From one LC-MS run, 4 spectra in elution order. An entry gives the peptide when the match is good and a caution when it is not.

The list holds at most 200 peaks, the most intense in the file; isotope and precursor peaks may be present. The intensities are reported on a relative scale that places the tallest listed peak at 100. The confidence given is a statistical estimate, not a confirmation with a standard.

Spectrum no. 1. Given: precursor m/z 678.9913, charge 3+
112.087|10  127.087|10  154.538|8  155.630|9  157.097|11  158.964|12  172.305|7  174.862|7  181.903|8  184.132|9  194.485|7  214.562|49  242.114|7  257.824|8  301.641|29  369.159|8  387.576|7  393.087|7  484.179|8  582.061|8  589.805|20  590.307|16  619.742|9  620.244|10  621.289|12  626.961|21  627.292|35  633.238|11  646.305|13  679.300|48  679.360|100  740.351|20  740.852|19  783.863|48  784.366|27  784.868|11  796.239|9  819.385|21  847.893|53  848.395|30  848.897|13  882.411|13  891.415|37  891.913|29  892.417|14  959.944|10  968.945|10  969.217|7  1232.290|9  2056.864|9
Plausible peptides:
#1 VGPSGASGEDGRP[+15.9949]GPP[+15.9949]GPQGAR 0.30
Observed mass: 2033.952 Da
Assignments:
  589.805 y12^2+
  740.351 y15^2+
  783.863 y16^2+
  819.385 y17^2+
  847.893 y18^2+
  891.415 y19^2+
  626.961 y20^3+
  157.097 b2
  882.411 y19-H2O^2+
  959.944 y21-NH3^2+
  242.114 int(GPS)
  112.087 R-NH3 immonium
  590.307 y12^2+ iso1
  627.292 y20^3+ iso1
  740.852 y15^2+ iso1
  784.366 y16^2+ iso1
  784.868 y16^2+ iso2
  848.395 y18^2+ iso1
  848.897 y18^2+ iso2
  891.913 y19^2+ iso1
  892.417 y19^2+ iso2

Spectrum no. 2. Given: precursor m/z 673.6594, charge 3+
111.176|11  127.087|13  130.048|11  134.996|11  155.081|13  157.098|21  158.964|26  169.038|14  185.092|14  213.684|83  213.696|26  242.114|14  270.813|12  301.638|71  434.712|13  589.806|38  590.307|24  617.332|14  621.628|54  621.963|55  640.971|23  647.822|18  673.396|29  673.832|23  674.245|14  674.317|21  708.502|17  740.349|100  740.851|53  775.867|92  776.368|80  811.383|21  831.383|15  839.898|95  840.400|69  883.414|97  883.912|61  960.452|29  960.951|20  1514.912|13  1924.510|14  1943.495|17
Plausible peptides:
#1 VGPSGAAGEDGRP[+15.9949]GPP[+15.9949]GPQGAR 0.30
Observed mass: 2017.956 Da
Assignments:
  589.806 y12^2+
  740.349 y15^2+
  775.867 y16^2+
  811.383 y17^2+
  839.898 y18^2+
  883.414 y19^2+
  621.628 y20^3+
  960.452 y21^2+
  157.098 b2
  831.383 y18-NH3^2+
  127.087 int(GP-CO)
  155.081 int(GP)
  185.092 int(PS)
  242.114 int(GPS)
  590.307 y12^2+ iso1
  621.963 y20^3+ iso1
  740.851 y15^2+ iso1
  776.368 y16^2+ iso1
  840.400 y18^2+ iso1
  883.912 y19^2+ iso1
  960.951 y21^2+ iso1

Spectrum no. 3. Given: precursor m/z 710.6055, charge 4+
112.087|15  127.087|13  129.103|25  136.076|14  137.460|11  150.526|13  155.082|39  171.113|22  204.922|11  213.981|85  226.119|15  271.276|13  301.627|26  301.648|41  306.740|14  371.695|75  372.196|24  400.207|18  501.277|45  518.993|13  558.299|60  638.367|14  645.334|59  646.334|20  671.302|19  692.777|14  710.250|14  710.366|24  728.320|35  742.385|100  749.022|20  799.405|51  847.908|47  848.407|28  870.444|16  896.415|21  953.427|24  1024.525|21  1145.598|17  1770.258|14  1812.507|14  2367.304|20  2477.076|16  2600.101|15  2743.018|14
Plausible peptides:
#1 GLTGPIGPP[+15.9949]GPGGAP[+15.9949]GDKGEAGPAGPSGPTGAR 0.20
#2 GLTGPIGPPGP[+15.9949]GGAP[+15.9949]GDKGEAGPAGPSGPTGAR 0.20
The doubt is over which residue is modified.
Observed mass: 2838.393 Da
Assignments for the leading candidate:
  501.277 y5
  558.299 y6
  645.334 y7
  742.385 y8
  371.695 y8^2+
  799.405 y9
  400.207 y9^2+
  870.444 y10
  1024.525 y12
  847.908 y19^2+
  171.113 b2
  1145.598 b14
  127.087 int(GP-CO)
  155.082 int(GP)
  226.119 int(AGP)
  112.087 R-NH3 immonium
  372.196 y8^2+ iso1
  646.334 y7 iso1
  848.407 y19^2+ iso1

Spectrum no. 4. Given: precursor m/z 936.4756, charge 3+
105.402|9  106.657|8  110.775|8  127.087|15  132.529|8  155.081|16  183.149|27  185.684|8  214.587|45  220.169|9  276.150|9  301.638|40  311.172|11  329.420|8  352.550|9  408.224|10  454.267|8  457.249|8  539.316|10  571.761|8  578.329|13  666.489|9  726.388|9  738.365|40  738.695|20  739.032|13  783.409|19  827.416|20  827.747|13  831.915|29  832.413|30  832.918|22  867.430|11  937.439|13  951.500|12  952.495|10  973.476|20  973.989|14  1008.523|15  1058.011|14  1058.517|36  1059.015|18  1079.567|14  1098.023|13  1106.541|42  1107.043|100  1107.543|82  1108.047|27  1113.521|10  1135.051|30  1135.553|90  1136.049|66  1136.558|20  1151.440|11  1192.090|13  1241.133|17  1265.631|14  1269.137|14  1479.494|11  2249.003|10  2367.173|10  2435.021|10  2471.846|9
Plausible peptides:
#1 GLTGPIGPP[+15.9949]GPGGAPGDKGEAGPAGPAGPTGAR 0.20
#2 GLTGPIGPPGP[+15.9949]GGAPGDKGEAGPAGPAGPTGAR 0.20
The doubt is over which residue is modified.
Observed mass: 2806.405 Da
Assignments for the leading candidate:
  726.388 y8
  783.409 y9
  951.500 y11
  1008.523 y12
  1079.567 y13
  1265.631 y15
  831.915 y19^2+
  867.430 y20^2+
  1058.011 y25^2+
  1106.541 y26^2+
  1135.051 y27^2+
  539.316 b6
  1098.023 y26-NH3^2+
  311.172 b4-H2O
  408.224 b5-H2O
  578.329 b7-H2O
  832.413 y19^2+ iso1
  832.918 y19^2+ iso2
  952.495 y11 iso1
  1107.043 y26^2+ iso1
  1107.543 y26^2+ iso2
  1108.047 y26^2+ iso3

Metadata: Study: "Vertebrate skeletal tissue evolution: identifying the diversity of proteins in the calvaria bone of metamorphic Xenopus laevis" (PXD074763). The sample was sourced from Xenopus laevis. Experimental condition: material: calvaria bone (frontoparietal); time: stage NF60 (metamorphic tadpole). The protein sample was treated with trypsin for digestion. Spectra were acquired by HCD fragmentation; the instrument was Q Exactive HF-X.